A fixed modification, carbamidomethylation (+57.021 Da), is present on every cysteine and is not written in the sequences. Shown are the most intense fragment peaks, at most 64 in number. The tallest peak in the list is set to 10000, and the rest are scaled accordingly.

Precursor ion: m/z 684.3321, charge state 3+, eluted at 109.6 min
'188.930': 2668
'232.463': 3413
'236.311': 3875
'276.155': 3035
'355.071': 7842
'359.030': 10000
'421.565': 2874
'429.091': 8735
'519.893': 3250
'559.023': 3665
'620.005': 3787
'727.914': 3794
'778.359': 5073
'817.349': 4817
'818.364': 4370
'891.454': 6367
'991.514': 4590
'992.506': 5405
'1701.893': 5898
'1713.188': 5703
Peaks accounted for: 276.155 y2, 778.359 y6, 817.349 b7, 891.454 y7, 992.506 y8
Peptide matches:
1. AQARECTLETLEEMLEK, 0.90
Molecular formula: C84H143N23O32S2
Calculated mass: 2049.9711 Da
Precursor error: +1.6 ppm
Explained intensity: 25%
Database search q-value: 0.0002
Residues the ladder does not order: A1-T7, L8-E9, E12-L15, E16-K17

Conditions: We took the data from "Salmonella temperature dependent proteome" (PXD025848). The specimen is from Salmonella enterica subsp. enterica serovar Typhimurium str. 14028S. Sample details: strain: 14028s (NCTC 12023); genotype: wild type; material: whole cell lysate; treatment: growth temperature 20 °C; medium: LB medium. Protease for the digest: trypsin. The spectra were recorded on Q Exactive.